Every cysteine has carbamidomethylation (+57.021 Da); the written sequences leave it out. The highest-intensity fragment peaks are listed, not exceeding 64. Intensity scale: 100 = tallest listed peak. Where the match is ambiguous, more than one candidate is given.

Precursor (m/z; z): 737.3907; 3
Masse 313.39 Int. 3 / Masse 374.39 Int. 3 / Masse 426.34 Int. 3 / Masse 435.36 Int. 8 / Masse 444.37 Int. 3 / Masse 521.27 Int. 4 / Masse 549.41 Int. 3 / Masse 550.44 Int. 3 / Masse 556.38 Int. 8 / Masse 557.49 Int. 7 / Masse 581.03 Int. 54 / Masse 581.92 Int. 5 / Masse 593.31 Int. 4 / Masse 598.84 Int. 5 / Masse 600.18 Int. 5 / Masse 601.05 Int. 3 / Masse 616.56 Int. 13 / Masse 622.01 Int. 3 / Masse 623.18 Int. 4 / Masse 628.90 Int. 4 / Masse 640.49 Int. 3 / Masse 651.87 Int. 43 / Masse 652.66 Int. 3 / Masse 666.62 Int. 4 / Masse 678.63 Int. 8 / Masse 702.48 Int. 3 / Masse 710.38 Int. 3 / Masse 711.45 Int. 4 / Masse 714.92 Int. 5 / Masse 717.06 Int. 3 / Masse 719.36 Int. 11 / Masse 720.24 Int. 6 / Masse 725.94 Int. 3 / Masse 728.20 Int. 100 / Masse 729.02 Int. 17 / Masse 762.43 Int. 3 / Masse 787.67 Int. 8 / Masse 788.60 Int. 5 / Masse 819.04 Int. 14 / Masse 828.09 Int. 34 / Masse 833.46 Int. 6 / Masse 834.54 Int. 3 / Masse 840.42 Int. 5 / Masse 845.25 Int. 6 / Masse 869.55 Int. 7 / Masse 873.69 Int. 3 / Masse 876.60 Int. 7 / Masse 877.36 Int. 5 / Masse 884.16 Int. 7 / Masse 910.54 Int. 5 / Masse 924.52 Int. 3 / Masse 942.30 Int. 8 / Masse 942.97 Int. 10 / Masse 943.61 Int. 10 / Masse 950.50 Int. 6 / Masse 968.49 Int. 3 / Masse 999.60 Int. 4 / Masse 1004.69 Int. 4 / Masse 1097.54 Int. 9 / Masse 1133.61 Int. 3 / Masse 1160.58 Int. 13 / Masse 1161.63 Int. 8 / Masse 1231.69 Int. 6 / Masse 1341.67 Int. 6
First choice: ITEVLPEDAEPFPTGAVPSLK
Estimated confidence: fairly confident, 90%
PTMs: none | Molecular formula: C101H160N22O33 | Precursor error: -0.7 ppm | Intensity explained: 17% | Neutral mass: 2209.150 Da | Stretches of unproven order: I1-L5, P6-E7, D8-A9, P11-F12, P13-V17, P18-K21
Matched peaks: 828.09 [y16++]; 819.04 [y16-H2O++]; 1097.54 [b10]; 556.38 [b5]; 869.55 [y9]; 950.50 [b9-H2O]; 1341.67 [b12]; 714.92 [y14++]; 622.01 [y12++]; 968.49 [b9]; 444.37 [y4]

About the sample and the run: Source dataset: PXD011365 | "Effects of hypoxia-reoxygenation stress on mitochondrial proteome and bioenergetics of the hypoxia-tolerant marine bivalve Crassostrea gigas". Source species: Magallana gigas. The sample: material: gill mitochondria; extract: phosphoprotein-enriched mitochondrial proteins. Digest: trypsin. Low-resolution MS/MS; allow 0.5 m/z on fragment masses.